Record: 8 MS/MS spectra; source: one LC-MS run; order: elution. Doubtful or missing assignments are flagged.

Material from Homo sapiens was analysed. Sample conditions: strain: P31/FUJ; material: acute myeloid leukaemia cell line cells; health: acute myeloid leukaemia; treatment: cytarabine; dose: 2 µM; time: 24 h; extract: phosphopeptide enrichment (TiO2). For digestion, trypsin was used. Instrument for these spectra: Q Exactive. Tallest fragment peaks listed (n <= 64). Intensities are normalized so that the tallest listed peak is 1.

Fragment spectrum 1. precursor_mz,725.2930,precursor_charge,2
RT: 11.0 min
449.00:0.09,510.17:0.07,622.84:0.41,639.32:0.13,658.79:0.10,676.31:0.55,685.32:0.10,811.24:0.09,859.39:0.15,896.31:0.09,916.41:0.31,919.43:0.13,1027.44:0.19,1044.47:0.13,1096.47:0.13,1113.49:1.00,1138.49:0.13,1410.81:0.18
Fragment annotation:
ion	m/z
y6	639.32
parent-H3PO4²⁺	676.31
y8	859.39
y9	916.41
y10-NH3	1027.44
y10	1044.47
y11-H3PO4	1113.49
Proposed sequence: THS(+79.97)QGGYGSQGYK, 0.60; else T(+79.97)HSQGGYGSQGYK, 0.30

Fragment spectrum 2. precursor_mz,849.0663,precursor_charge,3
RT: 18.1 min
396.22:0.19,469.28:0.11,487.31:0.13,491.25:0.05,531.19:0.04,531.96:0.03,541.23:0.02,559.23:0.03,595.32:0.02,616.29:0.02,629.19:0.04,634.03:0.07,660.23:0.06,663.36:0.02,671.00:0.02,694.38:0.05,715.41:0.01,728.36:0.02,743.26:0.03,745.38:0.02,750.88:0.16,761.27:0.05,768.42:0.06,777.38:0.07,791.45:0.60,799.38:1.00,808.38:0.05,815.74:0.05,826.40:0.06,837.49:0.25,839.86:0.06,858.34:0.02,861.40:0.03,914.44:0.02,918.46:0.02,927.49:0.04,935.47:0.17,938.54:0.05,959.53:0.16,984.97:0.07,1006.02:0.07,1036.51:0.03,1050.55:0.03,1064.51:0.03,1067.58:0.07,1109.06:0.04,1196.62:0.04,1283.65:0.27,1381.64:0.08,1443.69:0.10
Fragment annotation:
ion	m/z
y8²⁺	396.22
y5	469.28
b6-H2O	559.23
y7	694.38
y14²⁺	728.36
y8	791.45
y16²⁺	826.40
y10	959.53
y19²⁺	984.97
y23-H3PO4²⁺	1109.06
Proposed sequence: ETTSGTSTEPVKNSS(+79.97)PAPPQPAPGK, 0.75; else ETTSGTSTEPVKNS(+79.97)SPAPPQPAPGK, 0.15

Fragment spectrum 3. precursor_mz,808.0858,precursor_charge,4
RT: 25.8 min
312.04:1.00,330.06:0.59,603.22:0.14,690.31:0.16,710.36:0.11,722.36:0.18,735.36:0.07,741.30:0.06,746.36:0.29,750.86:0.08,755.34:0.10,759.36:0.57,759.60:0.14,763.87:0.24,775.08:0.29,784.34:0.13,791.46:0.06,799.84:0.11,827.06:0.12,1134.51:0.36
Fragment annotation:
ion	m/z
b6	603.22
y6	690.31
y14²⁺	722.36
y15-H3PO4²⁺	763.87
y11	1134.51
Proposed sequence: SHM(+15.99)SGSPGPGGS(+79.97)NTAPST(+79.97)PVIGGSDKPGMEEK, 0.20; else SHM(+15.99)SGSPGPGGSNT(+79.97)APST(+79.97)PVIGGSDKPGMEEK, 0.15; else SHM(+15.99)SGSPGPGGSNTAPS(+79.97)T(+79.97)PVIGGSDKPGMEEK, 0.15; else something unlisted, 0.50

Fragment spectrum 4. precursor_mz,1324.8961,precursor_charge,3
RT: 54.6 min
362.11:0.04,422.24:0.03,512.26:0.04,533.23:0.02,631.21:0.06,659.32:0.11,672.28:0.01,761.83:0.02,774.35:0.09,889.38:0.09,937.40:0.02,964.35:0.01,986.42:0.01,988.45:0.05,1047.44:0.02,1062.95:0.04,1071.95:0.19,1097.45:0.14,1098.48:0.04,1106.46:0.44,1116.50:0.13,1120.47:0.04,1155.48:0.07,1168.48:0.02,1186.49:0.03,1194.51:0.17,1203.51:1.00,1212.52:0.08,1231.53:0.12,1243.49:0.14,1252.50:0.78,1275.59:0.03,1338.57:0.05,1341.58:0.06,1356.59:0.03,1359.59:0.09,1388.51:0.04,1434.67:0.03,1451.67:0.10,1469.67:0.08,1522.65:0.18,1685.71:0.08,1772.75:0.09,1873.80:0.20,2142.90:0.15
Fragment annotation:
ion	m/z
int(PPS(+79.97))	362.11
b5-H2O	422.24
y4	512.26
int(PPS(+79.97)PGD)	631.21
y5	659.32
y12²⁺	761.83
y6	774.35
y7	889.38
y15²⁺	937.40
y8	988.45
y18-H2O²⁺	1062.95
y18²⁺	1071.95
y19-H3PO4²⁺	1106.46
y9	1116.50
b12-H2O	1168.48
b12	1186.49
y21-H3PO4²⁺	1203.51
y10	1231.53
y21-H2O²⁺	1243.49
y21²⁺	1252.50
b14-H2O	1338.57
y11-H2O	1341.58
b14	1356.59
y11	1359.59
b15-H2O	1451.67
b15	1469.67
y12	1522.65
y13	1685.71
y14	1772.75
y15	1873.80
y18	2142.90
Proposed sequence: AGPTLTDENGDDLGLPPS(+79.97)PGDTSYYQDQVDDFHEAR, 0.90
Mass error: +0.4 ppm

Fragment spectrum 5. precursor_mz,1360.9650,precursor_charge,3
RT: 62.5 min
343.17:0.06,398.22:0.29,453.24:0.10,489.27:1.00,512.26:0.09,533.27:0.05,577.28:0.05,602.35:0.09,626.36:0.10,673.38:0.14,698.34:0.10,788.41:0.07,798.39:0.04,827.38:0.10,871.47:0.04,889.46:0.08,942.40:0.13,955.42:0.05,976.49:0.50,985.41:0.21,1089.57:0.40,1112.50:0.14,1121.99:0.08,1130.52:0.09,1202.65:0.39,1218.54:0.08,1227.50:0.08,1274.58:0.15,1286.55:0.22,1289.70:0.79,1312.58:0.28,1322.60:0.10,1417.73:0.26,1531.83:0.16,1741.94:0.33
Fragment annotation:
ion	m/z
b3	398.22
y5	489.27
b4	512.26
y6	602.35
y7	673.38
b5	698.34
y8	788.41
b6	827.38
y17²⁺	871.47
y9	889.46
b7	942.40
y10	976.49
y11	1089.57
y12	1202.65
b10	1286.55
y13	1289.70
y14	1417.73
y17	1741.94
Proposed sequence: FHINWEDNTEKLEDAES(+79.97)SNPNLQSLLSTDALPSASK, 0.55; else FHINWEDNTEKLEDAESS(+79.97)NPNLQSLLSTDALPSASK, 0.35; else something unlisted, 0.10

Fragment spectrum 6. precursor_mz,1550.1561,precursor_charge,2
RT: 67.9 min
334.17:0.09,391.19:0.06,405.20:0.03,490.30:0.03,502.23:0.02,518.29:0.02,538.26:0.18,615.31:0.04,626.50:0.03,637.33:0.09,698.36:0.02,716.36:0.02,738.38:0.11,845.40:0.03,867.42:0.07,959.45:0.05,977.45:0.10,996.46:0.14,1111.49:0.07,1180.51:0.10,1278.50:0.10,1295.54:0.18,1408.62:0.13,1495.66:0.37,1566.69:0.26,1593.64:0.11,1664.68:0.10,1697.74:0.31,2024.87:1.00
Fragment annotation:
ion	m/z
y3	391.19
a5	490.30
b5	518.29
y4	538.26
b6-NH3	615.31
y5	637.33
b7-NH3	716.36
y6	738.38
b8-NH3	845.40
y7	867.42
b9-H2O	959.45
b9	977.45
y8	996.46
y9	1111.49
y10-H3PO4	1180.51
y10	1278.50
y11-H3PO4	1295.54
y12-H3PO4	1408.62
y13-H3PO4	1495.66
y14-H3PO4	1566.69
y13	1593.64
y14	1664.68
y15-H3PO4	1697.74
y18-H3PO4	2024.87
Proposed sequence: YGLLANTEDPTEMASLDS(+79.97)DEETVFESR, 0.99
Mass error: +0.8 ppm

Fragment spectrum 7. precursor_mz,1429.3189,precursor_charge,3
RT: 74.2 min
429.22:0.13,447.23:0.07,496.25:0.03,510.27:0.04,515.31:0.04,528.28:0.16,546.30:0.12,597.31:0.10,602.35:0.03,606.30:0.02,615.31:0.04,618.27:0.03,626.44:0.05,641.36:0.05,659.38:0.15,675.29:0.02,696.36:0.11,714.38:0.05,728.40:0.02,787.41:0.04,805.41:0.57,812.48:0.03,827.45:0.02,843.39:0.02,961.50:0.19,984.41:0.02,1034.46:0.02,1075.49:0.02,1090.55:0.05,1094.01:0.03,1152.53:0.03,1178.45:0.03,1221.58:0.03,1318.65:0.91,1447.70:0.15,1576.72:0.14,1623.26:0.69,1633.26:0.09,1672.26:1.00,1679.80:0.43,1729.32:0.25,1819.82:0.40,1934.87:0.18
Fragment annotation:
ion	m/z
int(PTFTV)	546.30
b6-H2O	615.31
int(PTFTVI)	659.38
b7-H2O	714.38
y6-H2O	787.41
y6	805.41
b8-H2O	827.45
y8	961.50
y9	1090.55
y10	1221.58
y11	1318.65
y12	1447.70
y13	1576.72
y29-H3PO4²⁺	1672.26
y15	1819.82
y16	1934.87
Proposed sequence: SVPTFTVIPEGPRS(+79.97)PS(+79.97)PLMVVDNEEEPMEGVPLEQYR, 0.75; else S(+79.97)VPTFTVIPEGPRSPS(+79.97)PLMVVDNEEEPMEGVPLEQYR, 0.05; else S(+79.97)VPTFTVIPEGPRS(+79.97)PSPLMVVDNEEEPMEGVPLEQYR, 0.05; else something unlisted, 0.15

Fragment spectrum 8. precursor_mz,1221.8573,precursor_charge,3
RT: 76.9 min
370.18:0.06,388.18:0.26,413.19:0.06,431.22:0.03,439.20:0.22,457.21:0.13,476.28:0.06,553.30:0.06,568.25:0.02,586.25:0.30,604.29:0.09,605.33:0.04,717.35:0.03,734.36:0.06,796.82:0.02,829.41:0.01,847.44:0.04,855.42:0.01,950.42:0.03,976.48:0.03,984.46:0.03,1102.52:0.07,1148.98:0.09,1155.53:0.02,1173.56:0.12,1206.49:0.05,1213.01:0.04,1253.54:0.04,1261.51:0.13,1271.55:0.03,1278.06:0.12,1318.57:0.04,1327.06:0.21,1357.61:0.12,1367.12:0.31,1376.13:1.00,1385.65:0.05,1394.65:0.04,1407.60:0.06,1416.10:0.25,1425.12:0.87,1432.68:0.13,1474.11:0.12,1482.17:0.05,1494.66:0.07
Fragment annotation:
ion	m/z
b3-H2O	370.18
int(ITSE)	431.22
b4-H2O	457.21
y4	476.28
int(PVLQD)	553.30
b5-H2O	586.25
y5	605.33
b6	717.35
y6	734.36
y14-H3PO4²⁺	796.82
y7	847.44
y8	976.48
y10-H3PO4	1102.52
y21-H3PO4²⁺	1148.98
y11-H3PO4	1173.56
y22-H3PO4²⁺	1206.49
y11-H2O	1253.54
y11	1271.55
y24-H3PO4²⁺	1327.06
y26-H3PO4²⁺	1425.12
y26²⁺	1474.11
Proposed sequence: (+42.01)-MITSELPVLQDSTNETTAHS(+79.97)DAGS(+79.97)ELEETEVK, 0.45; else (+42.01)-MITSELPVLQDS(+79.97)TNETTAHSDAGS(+79.97)ELEETEVK, 0.20; else (+42.01)-MITSELPVLQDSTNETT(+79.97)AHSDAGS(+79.97)ELEETEVK, 0.10; else (+42.01)-MITSELPVLQDST(+79.97)NETTAHSDAGS(+79.97)ELEETEVK, 0.10; else something unlisted, 0.15